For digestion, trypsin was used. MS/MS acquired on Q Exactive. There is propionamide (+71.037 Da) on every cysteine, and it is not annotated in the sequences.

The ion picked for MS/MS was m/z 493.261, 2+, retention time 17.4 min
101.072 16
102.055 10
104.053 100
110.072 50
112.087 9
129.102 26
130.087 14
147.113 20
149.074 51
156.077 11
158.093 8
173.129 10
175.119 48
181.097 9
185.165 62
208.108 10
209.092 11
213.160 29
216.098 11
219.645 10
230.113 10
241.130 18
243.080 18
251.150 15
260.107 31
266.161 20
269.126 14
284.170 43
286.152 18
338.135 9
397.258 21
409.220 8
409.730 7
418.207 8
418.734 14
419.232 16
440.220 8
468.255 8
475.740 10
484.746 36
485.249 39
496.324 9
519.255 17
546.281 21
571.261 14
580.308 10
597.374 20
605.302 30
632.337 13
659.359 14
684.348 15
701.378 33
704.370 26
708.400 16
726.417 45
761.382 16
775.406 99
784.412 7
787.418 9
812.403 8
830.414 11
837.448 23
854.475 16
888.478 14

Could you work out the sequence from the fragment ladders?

For the precursor at m/z 493.261 in charge state 2+, the neutral mass is 984.507 Da.

y series, C-terminal residue first, counted from water plus a proton (19.018):
y1 147.113: +128.095 = K
y2 284.170: +137.057 = H
y3 397.258: +113.088 = L/I
y4 496.324: +99.066 = V
y5 597.374: +101.050 = T
y6 726.417: +129.043 = E
y7 854.475: +128.058 = Q
Difference between MH+ and the last y ion: 131.04 = M

Matched peptide: MQETVLHK. Calculated mass: 984.506 Da. The mass differences alone cannot distinguish L from I.

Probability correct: 99%
Interpreted peaks: 104.053 -> M immonium, 110.072 -> H immonium, 726.417 -> y6, 284.170 -> y2, 485.249 -> precursor-NH3²⁺ iso1, 484.746 -> precursor-NH3²⁺, 260.107 -> b2, 129.102 -> y1-H2O, 837.448 -> y7-NH3, 397.258 -> y3, 597.374 -> y5, 266.161 -> y2-H2O, 147.113 -> y1, 243.080 -> b2-NH3, 854.475 -> y7, 708.400 -> y6-H2O, 101.072 -> Q immonium, 419.232 -> y7-NH3²⁺, 684.348 -> b6-H2O, 130.087 -> y1-NH3, 418.734 -> y7-H2O²⁺, 571.261 -> b5-H2O, 102.055 -> E immonium, 496.324 -> y4
Apparently also in the isolation window: QPELTNER (2+), giving 175.119 -> y1, 418.207 -> y3, 519.255 -> y4, 632.337 -> y5, 761.382 -> y6